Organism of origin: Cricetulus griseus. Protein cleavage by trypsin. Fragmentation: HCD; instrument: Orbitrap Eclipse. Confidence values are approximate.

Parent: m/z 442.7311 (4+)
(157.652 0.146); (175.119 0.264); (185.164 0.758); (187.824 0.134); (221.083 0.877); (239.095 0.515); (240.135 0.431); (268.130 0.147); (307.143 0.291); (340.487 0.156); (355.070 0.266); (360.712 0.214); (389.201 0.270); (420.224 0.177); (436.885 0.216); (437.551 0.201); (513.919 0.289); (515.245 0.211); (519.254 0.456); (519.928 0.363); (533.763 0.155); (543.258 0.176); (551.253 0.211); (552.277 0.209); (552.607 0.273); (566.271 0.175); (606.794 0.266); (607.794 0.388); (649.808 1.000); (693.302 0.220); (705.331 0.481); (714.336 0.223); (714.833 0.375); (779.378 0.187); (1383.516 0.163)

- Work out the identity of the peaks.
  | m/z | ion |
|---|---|
| 307.143 | y2 +C(cam)K |
| 420.224 | y3 +I |
| 268.130 | y4 2+ +D |
| 389.201 | y6 2+ +NK |
| 515.245 | y8 2+ +HD |
| 649.808 | y11 2+ +PAT |
| 714.336 | y12 2+ +E |
| 519.254 | y13 3+ +K |
| 552.277 | y14 3+ +V |
| 705.331 | y12-H2O 2+ |
| 185.164 | a2 |
| 552.607 | y14 3+ M+1 |
| 714.833 | y12 2+ M+1 |

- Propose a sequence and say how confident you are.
  IVKEPATHDNKDIC(cam)K
Confidence: 99%

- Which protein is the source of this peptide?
  E3 SUMO-protein ligase RanBP2 (Ranbp2, A0A8C2QC64), residues 1320 to 1334 (other genes whose proteins hold it: 1).